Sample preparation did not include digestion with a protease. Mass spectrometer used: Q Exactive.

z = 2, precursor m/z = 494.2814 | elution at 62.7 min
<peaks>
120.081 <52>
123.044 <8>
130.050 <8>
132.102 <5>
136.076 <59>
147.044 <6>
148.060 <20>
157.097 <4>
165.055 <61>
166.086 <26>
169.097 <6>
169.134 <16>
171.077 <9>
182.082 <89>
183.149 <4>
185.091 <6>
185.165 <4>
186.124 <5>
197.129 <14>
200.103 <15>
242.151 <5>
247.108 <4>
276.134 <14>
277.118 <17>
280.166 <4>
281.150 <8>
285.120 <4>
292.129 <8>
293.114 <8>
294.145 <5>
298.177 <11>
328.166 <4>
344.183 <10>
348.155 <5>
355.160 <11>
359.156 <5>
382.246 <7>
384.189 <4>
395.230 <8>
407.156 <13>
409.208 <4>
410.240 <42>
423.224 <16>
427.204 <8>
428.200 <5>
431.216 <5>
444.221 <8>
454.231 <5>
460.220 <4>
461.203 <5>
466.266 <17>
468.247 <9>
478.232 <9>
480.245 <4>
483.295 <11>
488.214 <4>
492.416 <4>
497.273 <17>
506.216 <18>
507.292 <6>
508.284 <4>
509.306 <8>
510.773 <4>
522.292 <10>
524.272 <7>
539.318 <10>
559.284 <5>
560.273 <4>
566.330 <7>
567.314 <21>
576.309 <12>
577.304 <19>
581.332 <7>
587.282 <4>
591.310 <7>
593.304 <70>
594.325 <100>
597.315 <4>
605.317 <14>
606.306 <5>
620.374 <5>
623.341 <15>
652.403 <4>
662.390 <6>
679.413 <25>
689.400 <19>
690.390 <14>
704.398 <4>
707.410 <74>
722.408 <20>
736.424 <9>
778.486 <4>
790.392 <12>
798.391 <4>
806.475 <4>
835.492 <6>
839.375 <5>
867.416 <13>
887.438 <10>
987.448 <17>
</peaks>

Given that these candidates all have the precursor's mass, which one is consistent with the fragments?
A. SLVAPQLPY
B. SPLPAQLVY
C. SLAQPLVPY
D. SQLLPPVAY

Answer: B, SPLPAQLVY. The b and y ion matches total 2 for A, 11 for B, 3 for C and 3 for D.

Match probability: 0.99
Peaks accounted for: imm(Y) at 136.076; a2 at 157.097; y1 at 182.082; b2 at 185.091; b3-18 at 280.166; y2 at 281.150; b3 at 298.177; b4 at 395.230; int LPAQ at 410.240; b5 at 466.266; int PLPAQ at 507.292; int PAQLV at 509.306; y4 at 522.292; a6 at 566.330; b6-18 at 576.309; b6-17 at 577.304; b6 at 594.325; int PLPAQL at 620.374; a7 at 679.413; b7-18 at 689.400; y6 at 690.390; b7 at 707.410; a8 at 778.486; b8 at 806.475